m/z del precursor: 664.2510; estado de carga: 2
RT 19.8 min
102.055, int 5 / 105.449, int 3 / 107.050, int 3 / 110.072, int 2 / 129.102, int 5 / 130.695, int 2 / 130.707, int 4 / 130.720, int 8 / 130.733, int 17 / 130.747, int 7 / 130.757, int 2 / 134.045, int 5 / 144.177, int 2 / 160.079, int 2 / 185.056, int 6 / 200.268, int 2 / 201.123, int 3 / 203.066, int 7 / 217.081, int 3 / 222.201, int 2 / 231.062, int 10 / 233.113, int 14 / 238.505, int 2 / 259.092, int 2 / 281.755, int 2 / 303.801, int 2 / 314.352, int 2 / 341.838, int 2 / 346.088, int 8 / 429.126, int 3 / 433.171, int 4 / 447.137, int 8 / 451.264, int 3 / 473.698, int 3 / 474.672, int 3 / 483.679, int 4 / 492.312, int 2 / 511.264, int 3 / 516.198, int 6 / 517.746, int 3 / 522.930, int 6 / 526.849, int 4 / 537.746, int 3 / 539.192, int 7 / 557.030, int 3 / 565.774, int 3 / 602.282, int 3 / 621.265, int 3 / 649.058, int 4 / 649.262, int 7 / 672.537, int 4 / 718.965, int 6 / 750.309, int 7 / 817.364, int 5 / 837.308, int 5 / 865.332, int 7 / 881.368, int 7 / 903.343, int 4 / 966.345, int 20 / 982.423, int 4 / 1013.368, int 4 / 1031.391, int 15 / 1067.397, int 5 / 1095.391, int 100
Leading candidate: DDDTSRM[Oxidation]EEVD
Chance of being right: 99%
Elemental formula: C49H78N14O27S
Theoretical neutral mass: 1326.4882 Da
Precursor error: -0.5 ppm
Backbone bonds with an ion: 7 of 10
Protein match: Heat shock protein HSP 90-alpha (HSP90AA1, P07900)
Organism: Homo sapiens
Precursor neutral mass: 1326.487 Da
Residues whose order the peaks leave open: S5-M7
Fragment assignments: b9 (1095.391), b8 (966.345), b9-CH4SO (1031.391), y2 (233.113), b2 (231.062), b3 (346.088), b4 (447.137), y7 (881.368), a2 (203.066), b9-H2O++ (539.192), immonium E (102.055), y1 (134.045), y7-CH4SO (817.364), a9 (1067.397), b7 (837.308), b8++ (483.679), y8 (982.423), b8-H2O++ (474.672), b4-H2O (429.126), int(DT) (217.081), int(EE) (259.092)

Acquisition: Species: Homo sapiens. Experimental condition: strain: Fibro-iPSC; material: cells; treatment: untreated; extract: MHC class I immunoprecipitation (W6/32). Protease treatment was omitted before the peptides were measured. Acquisition was done on Q Exactive HF.